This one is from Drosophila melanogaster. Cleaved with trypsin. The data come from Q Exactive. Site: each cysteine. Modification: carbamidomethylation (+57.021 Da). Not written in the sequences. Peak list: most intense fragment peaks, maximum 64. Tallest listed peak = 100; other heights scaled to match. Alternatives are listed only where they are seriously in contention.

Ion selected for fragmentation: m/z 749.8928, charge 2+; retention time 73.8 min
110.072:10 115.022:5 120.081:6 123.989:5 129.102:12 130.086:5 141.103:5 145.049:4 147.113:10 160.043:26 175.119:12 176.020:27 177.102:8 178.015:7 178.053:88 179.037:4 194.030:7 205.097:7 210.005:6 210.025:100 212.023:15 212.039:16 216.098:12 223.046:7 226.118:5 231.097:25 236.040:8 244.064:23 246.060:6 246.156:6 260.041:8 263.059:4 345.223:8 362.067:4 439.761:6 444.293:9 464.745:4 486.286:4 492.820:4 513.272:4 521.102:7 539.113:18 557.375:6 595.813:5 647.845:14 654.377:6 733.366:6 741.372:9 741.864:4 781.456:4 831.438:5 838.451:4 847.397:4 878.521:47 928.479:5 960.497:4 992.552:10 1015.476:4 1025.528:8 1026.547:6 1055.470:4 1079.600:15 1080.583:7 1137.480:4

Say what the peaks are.
878.521 is y8, 1079.600 is y10, 647.845 is y12^2, 175.119 is y1, 992.552 is y9, 110.072 is imm H, 444.293 is y4, 741.372 is parent-17^2, 177.102 is a2, 345.223 is y3, 205.097 is b2, 557.375 is y5, 120.081 is imm F, 246.156 is y2, 439.761 is y8^2, 595.813 is y11-17^2, 1055.470 is b10, 781.456 is y7

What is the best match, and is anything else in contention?
GFSQSNPSHLVVAR
Confidence in the match: high

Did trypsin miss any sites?
No missed sites.

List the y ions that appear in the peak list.
y1, y2, y3, y4, y5, y7, y8, y9, y10 and y12.